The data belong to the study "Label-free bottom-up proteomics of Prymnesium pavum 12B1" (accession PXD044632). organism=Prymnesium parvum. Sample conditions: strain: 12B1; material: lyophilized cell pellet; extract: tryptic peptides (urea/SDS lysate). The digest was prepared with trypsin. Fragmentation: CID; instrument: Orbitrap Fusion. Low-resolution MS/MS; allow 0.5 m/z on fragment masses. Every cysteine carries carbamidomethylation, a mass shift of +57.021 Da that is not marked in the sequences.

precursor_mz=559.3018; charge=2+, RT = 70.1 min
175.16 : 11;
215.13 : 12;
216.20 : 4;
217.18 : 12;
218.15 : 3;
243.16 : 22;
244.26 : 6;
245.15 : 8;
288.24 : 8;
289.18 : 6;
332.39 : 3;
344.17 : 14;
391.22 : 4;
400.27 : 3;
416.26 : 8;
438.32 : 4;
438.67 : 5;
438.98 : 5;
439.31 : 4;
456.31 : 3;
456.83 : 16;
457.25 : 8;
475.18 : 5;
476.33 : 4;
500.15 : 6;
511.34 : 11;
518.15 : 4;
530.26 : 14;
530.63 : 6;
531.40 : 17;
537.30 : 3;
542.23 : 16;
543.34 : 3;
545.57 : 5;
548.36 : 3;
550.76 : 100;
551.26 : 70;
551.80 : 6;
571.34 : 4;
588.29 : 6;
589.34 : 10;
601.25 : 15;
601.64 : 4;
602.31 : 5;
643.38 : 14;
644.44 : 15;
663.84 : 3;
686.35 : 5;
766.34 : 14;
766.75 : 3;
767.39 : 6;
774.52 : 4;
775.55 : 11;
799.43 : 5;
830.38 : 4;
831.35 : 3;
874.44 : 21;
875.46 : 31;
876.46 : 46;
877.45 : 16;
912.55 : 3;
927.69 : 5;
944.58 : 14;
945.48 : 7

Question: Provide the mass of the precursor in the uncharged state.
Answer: That works out to 1116.589 Da: (m/z − 1.00728) × 2.

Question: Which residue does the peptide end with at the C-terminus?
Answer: R, that is, arginine.

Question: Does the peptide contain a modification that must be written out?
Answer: No modifications to list.

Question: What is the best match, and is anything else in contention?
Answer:
  LETMLNQIR: 0.99

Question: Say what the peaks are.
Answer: parent-18^2 550.76 | parent-17^2 551.26 | y7 875.46 | b2 243.16 | y4 530.26 | b3 344.17 | y5 643.38 | a2 215.13 | y1 175.16 | b4-18 457.25 | y2 288.24 | y3 416.26 | b5 588.29 | b4 475.18 | y6 774.52 | b7 830.38 | y7^2 438.32